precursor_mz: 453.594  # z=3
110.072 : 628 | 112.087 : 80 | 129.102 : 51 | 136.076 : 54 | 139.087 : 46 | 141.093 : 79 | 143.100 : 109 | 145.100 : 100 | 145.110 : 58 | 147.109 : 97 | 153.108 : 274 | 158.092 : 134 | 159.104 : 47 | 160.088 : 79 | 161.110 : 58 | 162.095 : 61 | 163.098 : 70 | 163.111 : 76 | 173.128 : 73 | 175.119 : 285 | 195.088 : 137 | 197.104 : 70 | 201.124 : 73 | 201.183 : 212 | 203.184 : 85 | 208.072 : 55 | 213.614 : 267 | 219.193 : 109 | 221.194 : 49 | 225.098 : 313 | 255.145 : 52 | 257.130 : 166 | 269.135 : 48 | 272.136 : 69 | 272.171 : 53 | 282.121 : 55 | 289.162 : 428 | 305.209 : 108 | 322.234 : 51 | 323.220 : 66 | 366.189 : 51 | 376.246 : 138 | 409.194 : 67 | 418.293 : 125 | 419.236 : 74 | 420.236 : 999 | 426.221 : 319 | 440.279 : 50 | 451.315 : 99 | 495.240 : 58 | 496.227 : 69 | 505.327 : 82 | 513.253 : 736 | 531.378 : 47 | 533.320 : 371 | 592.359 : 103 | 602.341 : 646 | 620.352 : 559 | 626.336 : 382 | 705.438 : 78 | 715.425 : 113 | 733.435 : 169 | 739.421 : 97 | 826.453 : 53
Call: [iTRAQ8plex]-DLSLLSHGGR, 99%
Elemental formula: C51[13C]7H99N18[15N]O18
Calculated mass: 1357.7621 Da
Order taken from the database: none
Peaks accounted for: 175.119 (y1); 289.162 (y3); 426.221 (y4); 213.614 (y4++); 513.253 (y5); 257.130 (y5++); 626.336 (y6); 739.421 (y7); 826.453 (y8); 420.236 (b1); 533.320 (b2); 620.352 (b3); 733.435 (b4); 158.092 (y1-NH3); 272.136 (y3-NH3); 409.194 (y4-NH3); 495.240 (y5-H2O); 496.227 (y5-NH3); 602.341 (b3-H2O); 715.425 (b4-H2O); 505.327 (a2); 592.359 (a3); 173.128 (LS-CO internal); 195.088 (HG internal); 197.104 (SH-CO internal); 201.124 (LS internal); 225.098 (SH internal); 282.121 (SHG internal); 110.072 (H immonium); 112.087 (R-NH3 immonium)

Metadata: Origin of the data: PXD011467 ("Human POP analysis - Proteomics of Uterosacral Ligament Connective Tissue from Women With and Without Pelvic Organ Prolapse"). The material is from Homo sapiens. Recorded for this sample: material: uterosacral ligament connective tissue. Peptides were generated by digestion with trypsin. Instrument used: Q Exactive.